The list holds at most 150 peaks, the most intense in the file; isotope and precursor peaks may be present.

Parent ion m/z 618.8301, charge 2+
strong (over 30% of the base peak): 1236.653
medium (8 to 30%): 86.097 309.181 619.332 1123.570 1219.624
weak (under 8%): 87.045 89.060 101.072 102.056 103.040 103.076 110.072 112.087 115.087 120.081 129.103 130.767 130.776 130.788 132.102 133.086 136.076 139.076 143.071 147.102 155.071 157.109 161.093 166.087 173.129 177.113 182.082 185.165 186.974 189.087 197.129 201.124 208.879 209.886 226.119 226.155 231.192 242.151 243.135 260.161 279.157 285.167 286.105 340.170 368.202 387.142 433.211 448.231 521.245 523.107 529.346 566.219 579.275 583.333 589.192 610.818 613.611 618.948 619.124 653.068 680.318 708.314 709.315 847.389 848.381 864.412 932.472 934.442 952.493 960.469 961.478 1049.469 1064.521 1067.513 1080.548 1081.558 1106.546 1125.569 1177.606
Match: RQYMERLQL
P(correct): 0.99
PTMs: none
Chemical formula: C53H89N17O15S
Theoretical neutral mass: 1235.6445 Da
Error: +0.9 ppm
Matched intensity: 50%
Species: Homo sapiens
Residues whose order the peaks leave open: none
Interpreted peaks: [(132.102, "y1"), (260.161, "y2"), (529.346, "y4"), (952.493, "y7"), (1080.548, "y8"), (285.167, "b2"), (448.231, "b3"), (579.275, "b4"), (708.314, "b5"), (864.412, "b6"), (242.151, "y2-H2O"), (243.135, "y2-NH3"), (847.389, "b6-NH3"), (960.469, "b7-NH3"), (680.318, "a5"), (1236.653, "prec"), (86.097, "L/I immonium"), (101.072, "Q immonium"), (102.056, "E immonium"), (112.087, "R-NH3 immonium"), (136.076, "Y immonium"), (709.315, "b5 M+1"), (961.478, "b7-NH3 M+1"), (1081.558, "y8 M+1")]

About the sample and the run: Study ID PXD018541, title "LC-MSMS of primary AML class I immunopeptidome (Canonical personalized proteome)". Sampled organism(s): Homo sapiens. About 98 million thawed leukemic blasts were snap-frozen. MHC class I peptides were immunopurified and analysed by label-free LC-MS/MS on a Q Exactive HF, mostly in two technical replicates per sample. The sample: material: leukemic blasts; clinical group: acute myeloid leukemia; extract: MHC class I peptides. No protease step here; the peptides were measured undigested. Instrument of acquisition: Q Exactive HF.